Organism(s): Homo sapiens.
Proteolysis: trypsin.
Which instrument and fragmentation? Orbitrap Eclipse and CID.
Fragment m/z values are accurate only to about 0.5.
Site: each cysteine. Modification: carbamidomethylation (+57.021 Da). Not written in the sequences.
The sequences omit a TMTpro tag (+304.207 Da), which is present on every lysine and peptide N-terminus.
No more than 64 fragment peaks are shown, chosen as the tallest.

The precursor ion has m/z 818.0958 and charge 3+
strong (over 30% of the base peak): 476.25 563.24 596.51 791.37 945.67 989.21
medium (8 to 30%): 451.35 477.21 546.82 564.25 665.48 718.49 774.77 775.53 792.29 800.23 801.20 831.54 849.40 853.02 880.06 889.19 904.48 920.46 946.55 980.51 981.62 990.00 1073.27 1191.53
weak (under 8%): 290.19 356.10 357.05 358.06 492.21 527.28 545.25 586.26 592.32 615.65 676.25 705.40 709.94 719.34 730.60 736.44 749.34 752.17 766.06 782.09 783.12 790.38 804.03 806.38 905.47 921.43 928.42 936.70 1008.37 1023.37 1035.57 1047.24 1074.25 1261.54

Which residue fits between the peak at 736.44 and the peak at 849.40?
The separation is 112.96, consistent with leucine or isoleucine (L/I) at residue mass 113.08.

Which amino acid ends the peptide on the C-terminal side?
R (arginine).

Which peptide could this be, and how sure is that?
  SSLSGLADGVEDLLDISSVDR (0.99)

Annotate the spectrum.
290.19 is y2+ | 451.35 is a2+ | 476.25 is y4+ | 477.21 is y4+ iso1 | 545.25 is y5-H2O+ | 546.82 is b9++ | 563.24 is y5+ | 564.25 is y5+ iso1 | 592.32 is b3+ | 596.51 is b10++ | 676.25 is y6+ | 718.49 is b12++ or b5-H2O+ | 736.44 is b5+ | 766.06 is b13-H2O++ | 774.77 is b13++ | 791.37 is y7+ | 792.29 is y7+ iso1 | 831.54 is b14++ or b6-H2O+ | 849.40 is b6+ | 880.06 is b15-H2O++ | 889.19 is b15++ | 904.48 is y8+ | 905.47 is y8+ iso1 | 920.46 is b7+ | 921.43 is b7+ iso1 | 945.67 is b16++ | 980.51 is b17-H2O++ or b17-NH3++ | 989.21 is b17++ | 1035.57 is b8+ | 1073.27 is b19-H2O++ | 1191.53 is b10+ | 1261.54 is y11+